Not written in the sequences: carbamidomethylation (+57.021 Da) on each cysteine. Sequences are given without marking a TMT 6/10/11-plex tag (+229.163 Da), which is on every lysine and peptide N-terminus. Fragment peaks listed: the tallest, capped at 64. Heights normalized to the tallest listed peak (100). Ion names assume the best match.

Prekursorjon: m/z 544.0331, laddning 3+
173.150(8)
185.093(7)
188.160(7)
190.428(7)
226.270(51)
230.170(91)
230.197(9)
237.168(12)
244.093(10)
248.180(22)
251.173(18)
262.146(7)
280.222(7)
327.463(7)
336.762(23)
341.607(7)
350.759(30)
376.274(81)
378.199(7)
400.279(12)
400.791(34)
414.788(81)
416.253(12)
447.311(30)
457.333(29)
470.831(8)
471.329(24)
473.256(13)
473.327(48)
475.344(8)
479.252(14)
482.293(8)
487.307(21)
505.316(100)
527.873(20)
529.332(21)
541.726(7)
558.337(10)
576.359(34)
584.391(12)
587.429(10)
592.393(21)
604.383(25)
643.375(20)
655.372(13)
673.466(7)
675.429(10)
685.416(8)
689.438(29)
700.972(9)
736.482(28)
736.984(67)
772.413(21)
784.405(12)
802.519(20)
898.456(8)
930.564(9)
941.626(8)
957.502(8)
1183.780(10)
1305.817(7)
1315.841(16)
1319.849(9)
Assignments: y1 +K 376.274; y2 +A 447.311; y3 +E 576.359; y4 +L 689.438; y5 +L 802.519; b1 +K 587.429; b2++ +I 350.759; b3++ +Q 414.788; b4++ +L 471.329; b5++ +L 527.873; b6 +E 1183.780; b6++ 592.393; y3-H2O 558.337; tag ion 230.170
Top candidate: KIQLLEAK, 0.99
Mass error: -1.4 ppm | Intensity explained: 37% | Backbone bonds with an ion: 7 of 7 | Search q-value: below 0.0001 | Protein's organism: Homo sapiens | Precursor neutral mass: 1629.077 Da

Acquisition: Sample species: Homo sapiens. The sample: strain: SaOS-2; material: osteosarcoma cells; tmt mix: MST4 overexpression and empty vector control, three replicates each. The proteins underwent trypsin digestion. MS2 spectra: HCD, acquired on Orbitrap Fusion.